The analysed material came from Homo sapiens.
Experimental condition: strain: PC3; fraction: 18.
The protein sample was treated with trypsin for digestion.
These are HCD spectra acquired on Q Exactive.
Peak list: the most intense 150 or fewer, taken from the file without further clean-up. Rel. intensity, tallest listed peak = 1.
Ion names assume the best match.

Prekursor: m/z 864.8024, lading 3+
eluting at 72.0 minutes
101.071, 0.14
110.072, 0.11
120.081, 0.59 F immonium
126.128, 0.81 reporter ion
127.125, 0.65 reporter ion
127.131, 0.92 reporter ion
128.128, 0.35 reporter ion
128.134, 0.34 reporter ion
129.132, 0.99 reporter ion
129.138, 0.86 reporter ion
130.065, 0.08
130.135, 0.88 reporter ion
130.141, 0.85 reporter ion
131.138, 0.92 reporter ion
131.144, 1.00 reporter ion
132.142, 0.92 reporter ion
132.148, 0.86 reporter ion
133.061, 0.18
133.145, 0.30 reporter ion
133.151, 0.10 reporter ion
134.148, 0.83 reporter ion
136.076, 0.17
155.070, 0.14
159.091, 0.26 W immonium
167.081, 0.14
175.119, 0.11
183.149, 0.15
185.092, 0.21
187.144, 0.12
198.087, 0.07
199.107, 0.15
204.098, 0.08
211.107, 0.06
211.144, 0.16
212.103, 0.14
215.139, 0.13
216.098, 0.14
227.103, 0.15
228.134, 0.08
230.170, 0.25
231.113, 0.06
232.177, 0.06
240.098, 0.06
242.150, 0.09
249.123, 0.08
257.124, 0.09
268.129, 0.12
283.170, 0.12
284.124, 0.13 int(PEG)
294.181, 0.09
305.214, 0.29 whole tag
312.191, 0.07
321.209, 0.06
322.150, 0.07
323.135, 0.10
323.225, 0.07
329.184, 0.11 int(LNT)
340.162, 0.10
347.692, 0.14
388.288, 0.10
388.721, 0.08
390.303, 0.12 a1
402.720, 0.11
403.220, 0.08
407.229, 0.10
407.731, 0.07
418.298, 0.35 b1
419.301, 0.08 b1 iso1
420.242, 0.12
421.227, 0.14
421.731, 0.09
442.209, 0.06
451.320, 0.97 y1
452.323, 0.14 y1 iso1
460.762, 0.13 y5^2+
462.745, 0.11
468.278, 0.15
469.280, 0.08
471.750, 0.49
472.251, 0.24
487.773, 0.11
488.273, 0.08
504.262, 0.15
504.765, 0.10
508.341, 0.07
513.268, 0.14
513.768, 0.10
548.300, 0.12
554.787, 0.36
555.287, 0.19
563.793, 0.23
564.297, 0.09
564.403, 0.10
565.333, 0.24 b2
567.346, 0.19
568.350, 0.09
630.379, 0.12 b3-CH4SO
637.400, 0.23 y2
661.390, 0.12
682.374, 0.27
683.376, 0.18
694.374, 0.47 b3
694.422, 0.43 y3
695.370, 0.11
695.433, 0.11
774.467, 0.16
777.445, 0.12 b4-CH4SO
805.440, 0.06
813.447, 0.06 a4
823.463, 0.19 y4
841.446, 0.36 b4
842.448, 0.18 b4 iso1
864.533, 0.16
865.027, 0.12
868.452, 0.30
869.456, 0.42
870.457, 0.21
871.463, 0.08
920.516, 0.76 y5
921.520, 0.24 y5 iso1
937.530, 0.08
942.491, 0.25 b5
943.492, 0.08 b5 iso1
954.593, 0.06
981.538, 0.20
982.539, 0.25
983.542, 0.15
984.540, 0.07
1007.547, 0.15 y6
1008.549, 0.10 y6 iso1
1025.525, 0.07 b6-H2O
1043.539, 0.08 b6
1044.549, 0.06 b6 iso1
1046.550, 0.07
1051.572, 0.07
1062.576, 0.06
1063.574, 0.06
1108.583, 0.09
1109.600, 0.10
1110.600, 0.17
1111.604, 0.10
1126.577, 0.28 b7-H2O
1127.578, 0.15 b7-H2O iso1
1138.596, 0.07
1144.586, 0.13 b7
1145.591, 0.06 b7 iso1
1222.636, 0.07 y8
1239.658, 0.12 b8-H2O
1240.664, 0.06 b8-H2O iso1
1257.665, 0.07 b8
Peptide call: [TMTpro]-IM[Oxidation]EFTTTLLNTSPEGWK[TMTpro] 0.99
Modifications: a TMTpro tag on the N-terminus, oxidation on M2 and a TMTpro tag on K17; Molecular formula: C105[13C]14H188N22[15N]4O35S; Protein match: DNA-dependent protein kinase catalytic subunit (PRKDC, P78527); Location: 1341-1357; Taxon: Homo sapiens; Neutral mass: 2591.385 Da; Stretches of unproven order: N10-T11